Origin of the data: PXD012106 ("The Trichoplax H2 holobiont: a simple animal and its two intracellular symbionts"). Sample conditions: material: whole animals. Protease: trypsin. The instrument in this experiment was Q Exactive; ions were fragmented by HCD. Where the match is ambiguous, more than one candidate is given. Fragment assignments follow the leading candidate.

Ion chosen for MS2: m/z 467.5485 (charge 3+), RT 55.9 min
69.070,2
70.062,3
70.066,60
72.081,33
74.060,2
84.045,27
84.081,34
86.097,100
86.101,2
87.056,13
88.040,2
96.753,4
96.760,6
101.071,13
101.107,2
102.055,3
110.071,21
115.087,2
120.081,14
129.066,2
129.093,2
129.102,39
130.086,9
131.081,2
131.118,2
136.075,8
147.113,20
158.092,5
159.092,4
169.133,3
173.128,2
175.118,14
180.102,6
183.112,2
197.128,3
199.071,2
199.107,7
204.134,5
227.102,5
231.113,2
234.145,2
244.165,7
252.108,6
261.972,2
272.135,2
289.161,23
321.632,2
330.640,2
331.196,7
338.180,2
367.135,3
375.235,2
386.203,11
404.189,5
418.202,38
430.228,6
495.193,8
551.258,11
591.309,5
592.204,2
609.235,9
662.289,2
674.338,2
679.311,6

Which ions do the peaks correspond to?
y1 at 175.118 | y2 at 289.161 | y3 at 404.189 | y4 at 551.258 | y5 at 679.311 | b2 at 252.108 | b3 at 367.135 | b4 at 495.193 | b5 at 609.235 | y1-NH3 at 158.092 | y2-NH3 at 272.135 | y5-NH3 at 662.289 | b5-NH3 at 592.204 | Q-NH3 immonium at 84.045 | L/I immonium at 86.097 | N immonium at 87.056 | D immonium at 88.040 | Q immonium at 101.071 | H immonium at 110.071 | F immonium at 120.081

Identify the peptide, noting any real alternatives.
HNDQNLQFDNR
Reliability: 0.99
Other candidates: none close

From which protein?
Uncharacterized protein (TRIADDRAFT_62006, B3SCK6, Trichoplax adhaerens), residues 102 to 112.

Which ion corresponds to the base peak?
m/z: 86.097 | Ion: L/I immonium | Description: the immonium ion of leucine or isoleucine

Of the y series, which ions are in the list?
y1, y2, y3, y4 and y5.